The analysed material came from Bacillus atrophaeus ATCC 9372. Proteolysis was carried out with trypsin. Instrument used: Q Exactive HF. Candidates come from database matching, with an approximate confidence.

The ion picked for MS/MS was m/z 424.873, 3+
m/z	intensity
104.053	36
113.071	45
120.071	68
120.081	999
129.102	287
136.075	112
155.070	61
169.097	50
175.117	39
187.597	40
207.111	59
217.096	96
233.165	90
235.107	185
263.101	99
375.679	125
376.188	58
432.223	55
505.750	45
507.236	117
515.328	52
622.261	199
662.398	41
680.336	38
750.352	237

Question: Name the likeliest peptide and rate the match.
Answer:
1. FDFIKDMNSR (confidence 0.99)

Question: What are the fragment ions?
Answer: 120.081 imm F, 750.352 y6, 622.261 y5, 235.107 a2, 375.679 y6++, 507.236 y4, 263.101 b2, 376.188 y3, 432.223 y7++, 505.750 y8++, 175.117 y1, 104.053 imm M

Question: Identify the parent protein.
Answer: GMP reductase (guaC, A0ABM5M0Z8), residues 75 to 84.

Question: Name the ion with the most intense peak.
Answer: The peak at m/z 120.081 is the ion imm F, which here means the immonium ion of phenylalanine.